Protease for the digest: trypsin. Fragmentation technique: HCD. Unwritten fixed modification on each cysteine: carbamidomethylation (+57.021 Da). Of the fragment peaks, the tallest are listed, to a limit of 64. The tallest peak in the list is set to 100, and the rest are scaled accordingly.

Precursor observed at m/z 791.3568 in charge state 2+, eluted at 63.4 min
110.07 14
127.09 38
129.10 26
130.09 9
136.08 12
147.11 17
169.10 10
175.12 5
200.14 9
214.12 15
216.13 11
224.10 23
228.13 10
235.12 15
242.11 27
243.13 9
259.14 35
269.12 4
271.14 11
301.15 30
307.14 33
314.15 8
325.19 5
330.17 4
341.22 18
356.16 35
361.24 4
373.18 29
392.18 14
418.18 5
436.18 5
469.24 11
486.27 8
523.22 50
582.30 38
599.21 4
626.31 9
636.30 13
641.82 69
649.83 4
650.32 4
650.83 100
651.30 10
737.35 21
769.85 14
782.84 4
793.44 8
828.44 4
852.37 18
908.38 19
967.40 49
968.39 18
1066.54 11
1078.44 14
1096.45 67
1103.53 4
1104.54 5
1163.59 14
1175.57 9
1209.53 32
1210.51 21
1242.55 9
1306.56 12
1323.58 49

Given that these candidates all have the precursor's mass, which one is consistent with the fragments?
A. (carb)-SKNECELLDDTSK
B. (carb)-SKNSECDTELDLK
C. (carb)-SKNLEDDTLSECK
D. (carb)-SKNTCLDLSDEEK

The answer is C, (carb)-SKNLEDDTLSECK.

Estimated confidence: 90%
Could also be: SK(carb)NLEDDTLSECK, probability 5%
Peak annotations, taking the likeliest candidate:
147.11 y1
307.14 y2
436.18 y3
523.22 y4
636.30 y5
737.35 y6
852.37 y7
967.40 y8
1096.45 y9
1209.53 y10
1323.58 y11
259.14 b2
373.18 b3
486.27 b4
129.10 y1-H2O
130.09 y1-NH3
418.18 y3-H2O
1078.44 y9-H2O
1306.56 y11-NH3
242.11 b2-NH3
356.16 b3-NH3
469.24 b4-NH3
782.84 precursor-NH3²⁺
200.14 NL-CO internal
228.13 NL internal
243.13 LE internal